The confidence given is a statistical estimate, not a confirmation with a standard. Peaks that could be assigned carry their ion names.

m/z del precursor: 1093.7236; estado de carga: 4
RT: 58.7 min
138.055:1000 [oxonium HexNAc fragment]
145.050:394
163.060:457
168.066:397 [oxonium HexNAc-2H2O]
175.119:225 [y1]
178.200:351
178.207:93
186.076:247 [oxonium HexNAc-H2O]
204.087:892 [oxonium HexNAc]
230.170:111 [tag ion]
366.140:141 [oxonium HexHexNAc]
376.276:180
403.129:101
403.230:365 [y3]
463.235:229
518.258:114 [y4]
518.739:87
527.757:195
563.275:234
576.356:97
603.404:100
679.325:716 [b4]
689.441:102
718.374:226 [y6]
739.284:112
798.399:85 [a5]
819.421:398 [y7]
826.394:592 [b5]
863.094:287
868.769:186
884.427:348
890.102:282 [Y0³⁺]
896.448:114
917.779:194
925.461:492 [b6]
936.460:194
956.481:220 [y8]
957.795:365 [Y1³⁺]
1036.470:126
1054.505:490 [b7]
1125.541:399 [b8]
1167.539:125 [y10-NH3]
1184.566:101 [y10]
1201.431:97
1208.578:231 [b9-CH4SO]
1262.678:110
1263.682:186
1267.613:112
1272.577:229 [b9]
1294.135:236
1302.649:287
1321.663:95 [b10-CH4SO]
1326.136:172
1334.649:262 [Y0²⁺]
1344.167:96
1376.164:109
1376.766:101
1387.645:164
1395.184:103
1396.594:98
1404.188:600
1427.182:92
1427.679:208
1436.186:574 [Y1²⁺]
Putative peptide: [TMT6plex]-GNYDFVEAM[Oxidation]IVNN[Glycan:HexNAc2Hex8]HTSLDVER with an M+1 precursor [probable]
Matched intensity: 57%
Cleavages seen: 13 of 20
Organism: Mus musculus
Observed mass: 4370.865 Da (M+1 peak)

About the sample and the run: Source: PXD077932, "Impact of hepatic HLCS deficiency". In terms of species, the sample is from Mus musculus. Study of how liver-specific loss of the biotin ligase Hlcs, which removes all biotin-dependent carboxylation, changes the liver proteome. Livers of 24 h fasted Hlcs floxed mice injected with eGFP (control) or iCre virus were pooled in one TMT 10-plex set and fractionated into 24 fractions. Sample conditions: run type: fraction series; material: liver; genotype: Hlcs floxed; time: 24 h fasted; tmt mix: eGFP-injected control and iCre-injected Hlcs liver knockout; fraction: 20. Peptides were generated by digestion with trypsin. Instrument: Orbitrap Fusion Lumos; fragmentation: HCD.